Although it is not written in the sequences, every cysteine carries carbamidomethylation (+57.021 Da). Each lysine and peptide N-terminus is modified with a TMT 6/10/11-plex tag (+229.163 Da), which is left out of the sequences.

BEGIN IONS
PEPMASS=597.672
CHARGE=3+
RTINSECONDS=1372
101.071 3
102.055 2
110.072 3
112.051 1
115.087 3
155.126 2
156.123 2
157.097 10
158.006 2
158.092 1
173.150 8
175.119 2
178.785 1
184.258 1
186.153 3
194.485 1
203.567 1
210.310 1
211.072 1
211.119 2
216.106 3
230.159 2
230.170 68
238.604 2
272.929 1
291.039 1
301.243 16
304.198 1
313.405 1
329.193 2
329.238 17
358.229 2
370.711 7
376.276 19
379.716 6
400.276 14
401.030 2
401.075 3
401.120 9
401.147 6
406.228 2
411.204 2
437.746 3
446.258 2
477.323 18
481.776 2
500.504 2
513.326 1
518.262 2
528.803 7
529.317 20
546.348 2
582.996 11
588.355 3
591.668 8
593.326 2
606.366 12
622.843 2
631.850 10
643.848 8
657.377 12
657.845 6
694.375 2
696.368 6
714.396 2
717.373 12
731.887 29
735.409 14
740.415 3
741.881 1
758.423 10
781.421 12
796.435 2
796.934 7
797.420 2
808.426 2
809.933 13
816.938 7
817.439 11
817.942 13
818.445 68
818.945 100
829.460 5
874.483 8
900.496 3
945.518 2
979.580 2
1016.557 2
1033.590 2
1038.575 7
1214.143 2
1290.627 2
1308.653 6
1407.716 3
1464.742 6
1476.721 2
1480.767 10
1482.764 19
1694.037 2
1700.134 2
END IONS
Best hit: VAEQTAAREETK
Match confidence: 99%
Share of listed intensity explained: 43%
Bonds covered: 11 of 11
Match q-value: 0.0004
Precursor neutral mass: 1789.994 Da
Peak identities: 376.276 y1, 477.323 y2, 606.366 y3, 735.409 y4, 446.258 y5++, 481.776 y6++, 1033.590 y7, 631.850 y9++, 696.368 y10++, 731.887 y11++, 329.238 b1, 400.276 b2, 529.317 b3, 657.377 b4, 758.423 b5, 829.460 b6, 900.496 b7, 528.803 b8++, 593.326 b9++, 657.845 b10++, 230.159 y2-H2O++, 588.355 y3-H2O, 874.483 y5-NH3, 437.746 y5-NH3++, 945.518 y6-NH3, 1016.557 y7-NH3, 622.843 y9-H2O++, 740.415 b5-H2O, 301.243 a1, 591.668 prec-H2O+++, 101.071 immonium Q, 102.055 immonium E, 230.170 intact tag

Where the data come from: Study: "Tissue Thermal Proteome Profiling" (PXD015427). Derived from Rattus norvegicus. The proteins were cleaved with trypsin. Fragment spectra were generated by HCD and measured on Q Exactive.